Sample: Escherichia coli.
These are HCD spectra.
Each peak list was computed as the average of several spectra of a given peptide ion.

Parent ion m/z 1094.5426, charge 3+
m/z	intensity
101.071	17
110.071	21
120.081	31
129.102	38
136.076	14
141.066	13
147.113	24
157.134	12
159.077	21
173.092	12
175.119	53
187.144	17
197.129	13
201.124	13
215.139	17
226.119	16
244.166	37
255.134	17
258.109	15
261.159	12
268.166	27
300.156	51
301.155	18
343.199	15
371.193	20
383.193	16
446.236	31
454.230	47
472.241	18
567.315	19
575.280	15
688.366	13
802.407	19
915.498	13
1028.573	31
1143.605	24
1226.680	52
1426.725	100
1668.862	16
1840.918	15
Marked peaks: immonium Q 101.071 | a2 159.077 | AT internal 173.092 | y1 175.119 | TI-28 internal 187.144 | TI-18 internal 197.129 | SL internal 201.124 | TI internal 215.139 | QE internal 258.109 | b3 300.156 | b3 isotope 301.155 | a4 343.199 | b4 371.193 | y4 446.236 | b5-18 454.230 | b5 472.241 | b6-18 567.315 | y5 575.280 | y6 688.366 | y7 802.407 | y8 915.498 | y9 1028.573 | y10 1143.605 | y13 1426.725 | y15 1668.862 | y17 1840.918
Best candidate: N(+0.98)ALATIAQAQEESLGDNKPADDLLNLEGVDR
Match probability: 0.90
Intensity explained: 66% | Source protein: Transcription termination/antitermination protein NusA (nusA, P0AFF6) | Stretches of unproven order: N1-L3, I6-L14, G15-D16, N17-K18, P19-D21, G28-D30